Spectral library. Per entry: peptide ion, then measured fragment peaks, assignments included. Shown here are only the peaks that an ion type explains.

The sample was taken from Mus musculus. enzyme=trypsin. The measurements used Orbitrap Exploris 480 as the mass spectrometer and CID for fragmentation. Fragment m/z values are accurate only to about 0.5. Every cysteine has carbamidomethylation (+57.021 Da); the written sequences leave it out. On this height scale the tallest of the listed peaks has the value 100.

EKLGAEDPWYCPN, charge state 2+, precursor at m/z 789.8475
[390.0,58%] <y3>
[553.1,31%] <y4>
[610.3,27%] <b6-H2O>
[628.3,13%] <b6>
[724.1,17%] <b12^2+>
[725.3,49%] <y12^2+ or b7-H2O>
[739.4,13%] <y5>
[743.3,98%] <b7>
[744.3,53%] <b7 iso1>
[781.0,64%] <p-H2O^2+>
[836.3,100%] <y6>
[837.3,35%] <y6 iso1>
[840.5,21%] <b8>
[951.4,27%] <y7>
[952.6,14%] <y7 iso1>
[1008.5,20%] <b9-H2O>
[1026.5,13%] <b9>
[1171.5,52%] <b10-H2O>
[1172.6,41%] <b10-H2O iso1>
[1189.6,57%] <b10>
[1190.6,34%] <b10 iso1>
[1208.6,12%] <y10>
[1321.7,19%] <y11>
[1331.6,78%] <b11-H2O>
[1332.7,49%] <b11-H2O iso1>
[1349.7,100%] <b11>
[1350.7,52%] <b11 iso1>
Posterior probability: 99%

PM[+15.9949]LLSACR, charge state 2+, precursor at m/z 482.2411
[175.1,4%] <y1>
[217.1,4%] <a2>
[245.0,46%] <b2>
[335.0,6%] <y2>
[358.1,37%] <b3>
[359.1,5%] <b3 iso1>
[406.1,19%] <y3>
[407.2,7%] <y3 iso1>
[471.1,27%] <b4>
[473.2,55%] <p-H2O^2+>
[476.1,7%] <y4-NH3>
[493.2,52%] <y4>
[494.1,12%] <y4 iso1>
[606.4,45%] <y5>
[607.4,15%] <y5 iso1>
[719.4,100%] <y6>
[720.4,41%] <y6 iso1>
[866.4,15%] <y7>
Posterior probability: 99%